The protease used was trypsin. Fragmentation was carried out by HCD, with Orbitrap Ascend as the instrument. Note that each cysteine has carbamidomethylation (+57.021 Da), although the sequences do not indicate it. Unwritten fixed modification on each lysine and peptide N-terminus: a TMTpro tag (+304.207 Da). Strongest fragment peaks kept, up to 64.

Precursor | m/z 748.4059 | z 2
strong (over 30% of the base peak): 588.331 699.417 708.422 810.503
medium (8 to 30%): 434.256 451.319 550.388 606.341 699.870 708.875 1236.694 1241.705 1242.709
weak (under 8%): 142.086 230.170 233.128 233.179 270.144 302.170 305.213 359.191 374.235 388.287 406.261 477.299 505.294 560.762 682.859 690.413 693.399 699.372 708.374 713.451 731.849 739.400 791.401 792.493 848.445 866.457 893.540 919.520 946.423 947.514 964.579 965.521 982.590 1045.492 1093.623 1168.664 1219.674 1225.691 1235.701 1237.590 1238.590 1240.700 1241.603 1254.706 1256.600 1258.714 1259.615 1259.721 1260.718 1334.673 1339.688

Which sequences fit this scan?
EAT(ph)PYVK (0.99)

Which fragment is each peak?
prec-H3PO4^2+: 699.417
b3-H3PO4: 588.331
y4: 810.503
y1: 451.319
b1: 434.256
y2: 550.388
b2: 505.294
y6-H3PO4: 964.579
whole tag: 305.213
y5-H3PO4: 893.540
b6-H3PO4: 947.514
prec-H2O^2+: 739.400
b5-H3PO4: 848.445
b6: 1045.492
y3: 713.451
a1: 406.261
b5: 946.423
y4-H2O: 792.493
a2: 477.299